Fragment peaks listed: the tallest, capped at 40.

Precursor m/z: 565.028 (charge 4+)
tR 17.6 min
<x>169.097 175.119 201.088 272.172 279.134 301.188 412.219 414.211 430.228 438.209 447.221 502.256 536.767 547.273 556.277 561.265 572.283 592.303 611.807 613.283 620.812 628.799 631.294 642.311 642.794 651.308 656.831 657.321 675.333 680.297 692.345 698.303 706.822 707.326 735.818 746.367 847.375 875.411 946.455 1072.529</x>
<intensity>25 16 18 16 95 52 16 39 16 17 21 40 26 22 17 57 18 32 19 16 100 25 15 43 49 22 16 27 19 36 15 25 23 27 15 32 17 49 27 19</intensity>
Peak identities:
m/z 169.10: b2-NH3
m/z 201.09: internal AE
m/z 279.13: b6-NH3++
m/z 301.19: y3
m/z 412.22: y4-H2O
m/z 414.21: y7++
m/z 430.23: y4
m/z 438.21: b9++
m/z 536.77: y10++
m/z 556.28: b6-H2O
m/z 572.28: y11++
m/z 611.81: y12-H2O++
m/z 620.81: y12++
m/z 642.31: y6
m/z 657.32: b7-H2O
m/z 675.33: b7
m/z 707.33: b16-NH3++
m/z 746.37: b8
m/z 875.41: b9
m/z 946.46: b10
m/z 1072.53: y10
Sequence: KGEGTTTAEAAPATGSK(+57.02)PDEPGK (70%)
Observed mass: 2256.083 Da

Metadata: Species in the dataset: Homo sapiens and Mus musculus. Sample details: strain: hiPSC-derived induced neurons; material: induced neurons; time: 3 weeks; extract: postsynaptic density fraction. The protease used was trypsin. The fragmentation method was HCD, and the measurements were made on Q Exactive.